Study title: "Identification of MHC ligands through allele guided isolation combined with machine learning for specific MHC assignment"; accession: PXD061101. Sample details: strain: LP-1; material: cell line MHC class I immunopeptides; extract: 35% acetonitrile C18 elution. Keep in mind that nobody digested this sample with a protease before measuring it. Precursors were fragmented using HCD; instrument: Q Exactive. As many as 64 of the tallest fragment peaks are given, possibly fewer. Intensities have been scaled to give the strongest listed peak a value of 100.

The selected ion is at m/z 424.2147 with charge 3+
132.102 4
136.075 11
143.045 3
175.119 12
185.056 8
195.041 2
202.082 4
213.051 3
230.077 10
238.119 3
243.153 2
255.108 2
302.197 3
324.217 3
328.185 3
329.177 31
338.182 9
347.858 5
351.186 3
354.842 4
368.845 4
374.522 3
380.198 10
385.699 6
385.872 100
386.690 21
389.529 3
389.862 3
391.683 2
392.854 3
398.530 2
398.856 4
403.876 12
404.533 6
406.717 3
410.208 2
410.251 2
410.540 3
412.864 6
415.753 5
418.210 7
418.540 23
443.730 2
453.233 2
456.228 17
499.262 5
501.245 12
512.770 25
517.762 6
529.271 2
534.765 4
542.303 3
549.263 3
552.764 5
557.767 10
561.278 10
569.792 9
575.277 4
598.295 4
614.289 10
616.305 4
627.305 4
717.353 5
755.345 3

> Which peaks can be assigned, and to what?
175.12: y1 +R, 338.18: y2 +Y, 501.25: y3 +Y, 329.18: y4++ +R, 386.69: y5++ +D, 347.86: y7+++ +LR, 385.87: y8+++ +N, 230.08: b2 +DN, 499.26: b4 +LR, 614.29: b5 +D, 385.70: b6++ +R, 755.35: y5-NH3, 456.23: y6-NH3++, 512.77: y7-NH3++, 569.79: y8-NH3++, 213.05: b2-NH3, 202.08: a2, 418.21: p-H2O+++, 418.54: p-NH3+++, 136.08: immonium Y

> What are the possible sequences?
{"DNLRDRYYR": 0.99}